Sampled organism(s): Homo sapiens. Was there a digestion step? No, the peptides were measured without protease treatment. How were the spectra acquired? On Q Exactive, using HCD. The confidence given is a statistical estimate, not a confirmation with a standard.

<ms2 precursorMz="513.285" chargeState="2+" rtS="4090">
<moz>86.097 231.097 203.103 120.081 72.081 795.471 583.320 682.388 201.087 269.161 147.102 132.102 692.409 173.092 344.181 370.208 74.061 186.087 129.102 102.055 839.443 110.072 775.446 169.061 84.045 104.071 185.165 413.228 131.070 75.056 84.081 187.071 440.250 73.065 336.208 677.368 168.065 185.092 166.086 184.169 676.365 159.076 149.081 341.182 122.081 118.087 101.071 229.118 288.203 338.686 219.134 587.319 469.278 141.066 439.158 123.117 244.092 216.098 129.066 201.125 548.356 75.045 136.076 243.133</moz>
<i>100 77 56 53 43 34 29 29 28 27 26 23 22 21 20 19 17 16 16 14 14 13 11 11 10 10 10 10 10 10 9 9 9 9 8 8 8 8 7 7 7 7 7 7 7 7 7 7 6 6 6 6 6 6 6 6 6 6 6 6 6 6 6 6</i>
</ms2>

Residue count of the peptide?
Number of residues: 9.

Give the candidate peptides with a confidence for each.
* TELVNVTHL - confident

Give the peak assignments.
132.102  y1
269.161  y2
370.208  y3
469.278  y4
583.320  y5
682.388  y6
795.471  y7
231.097  b2
344.181  b3
74.061  a1
203.103  a2
201.125  int. VT
243.133  int. EL
72.081  imm. V
84.045  imm. E-H2O
86.097  imm. L/I
102.055  imm. E
110.072  imm. H